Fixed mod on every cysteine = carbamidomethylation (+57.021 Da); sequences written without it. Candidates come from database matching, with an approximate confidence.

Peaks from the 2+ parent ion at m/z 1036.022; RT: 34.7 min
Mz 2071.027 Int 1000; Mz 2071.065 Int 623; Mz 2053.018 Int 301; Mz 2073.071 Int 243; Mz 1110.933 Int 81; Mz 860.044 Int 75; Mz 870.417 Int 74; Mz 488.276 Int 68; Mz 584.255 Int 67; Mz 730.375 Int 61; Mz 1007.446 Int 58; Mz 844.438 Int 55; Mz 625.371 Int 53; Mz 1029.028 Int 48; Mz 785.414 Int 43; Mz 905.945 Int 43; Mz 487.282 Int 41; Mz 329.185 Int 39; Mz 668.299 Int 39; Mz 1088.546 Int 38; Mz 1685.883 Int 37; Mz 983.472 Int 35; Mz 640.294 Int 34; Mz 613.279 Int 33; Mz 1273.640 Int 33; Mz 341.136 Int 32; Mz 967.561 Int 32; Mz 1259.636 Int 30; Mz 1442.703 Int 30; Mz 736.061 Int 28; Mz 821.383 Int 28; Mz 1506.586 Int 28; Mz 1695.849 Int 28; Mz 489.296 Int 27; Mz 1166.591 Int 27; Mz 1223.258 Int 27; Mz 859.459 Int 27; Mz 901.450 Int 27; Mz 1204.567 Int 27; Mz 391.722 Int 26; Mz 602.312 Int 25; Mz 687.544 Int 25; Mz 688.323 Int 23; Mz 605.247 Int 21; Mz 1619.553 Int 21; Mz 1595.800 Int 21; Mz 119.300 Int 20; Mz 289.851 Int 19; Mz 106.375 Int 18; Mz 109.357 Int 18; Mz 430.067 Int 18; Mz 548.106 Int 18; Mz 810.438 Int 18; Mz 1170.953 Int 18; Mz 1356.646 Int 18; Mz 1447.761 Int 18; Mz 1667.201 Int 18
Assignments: nothing assigned
Possible identities: unknown

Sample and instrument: Sample: Chryseobacterium nematophagum. Peptides were generated by digestion with trypsin. Instrument = timsTOF HT.